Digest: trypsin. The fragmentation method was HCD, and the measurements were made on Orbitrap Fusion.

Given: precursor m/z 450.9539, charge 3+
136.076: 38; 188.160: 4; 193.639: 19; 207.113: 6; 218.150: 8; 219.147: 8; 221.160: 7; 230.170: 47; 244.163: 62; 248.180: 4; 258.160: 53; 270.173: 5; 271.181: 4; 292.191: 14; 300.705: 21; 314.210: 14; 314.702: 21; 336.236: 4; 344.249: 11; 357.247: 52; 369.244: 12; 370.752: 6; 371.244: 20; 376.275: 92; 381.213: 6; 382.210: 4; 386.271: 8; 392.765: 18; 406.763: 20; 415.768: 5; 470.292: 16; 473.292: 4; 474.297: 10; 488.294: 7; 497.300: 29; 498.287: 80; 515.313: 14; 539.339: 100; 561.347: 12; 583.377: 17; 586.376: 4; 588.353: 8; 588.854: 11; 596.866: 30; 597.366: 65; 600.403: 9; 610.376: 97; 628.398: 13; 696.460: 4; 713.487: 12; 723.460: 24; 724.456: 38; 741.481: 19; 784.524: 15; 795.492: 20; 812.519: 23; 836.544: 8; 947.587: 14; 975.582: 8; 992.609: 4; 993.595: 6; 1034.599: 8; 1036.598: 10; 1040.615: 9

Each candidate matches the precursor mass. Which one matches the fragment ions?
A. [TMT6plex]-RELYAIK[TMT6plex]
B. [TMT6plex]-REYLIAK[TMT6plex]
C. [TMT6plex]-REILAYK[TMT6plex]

Best fit: C

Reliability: very strong, 99%
Annotated peaks: imm Y at 136.08; b1(2+) at 193.64; intact tag at 230.17; b2(2+) at 258.16; y2(2+) at 270.17; b3(2+) at 314.70; b4(2+) at 371.24; y1 at 376.28; b1 at 386.27; b5(2+) at 406.76; b6(2+) at 488.29; b2-H2O at 497.30; b2-NH3 at 498.29; b2 at 515.31; y2 at 539.34; a3 at 600.40; y3 at 610.38; b3 at 628.40; a4 at 713.49; y4 at 723.46; b4-NH3 at 724.46; b4 at 741.48; a5 at 784.52; b5-NH3 at 795.49; b5 at 812.52; y5 at 836.54; a6 at 947.59; b6 at 975.58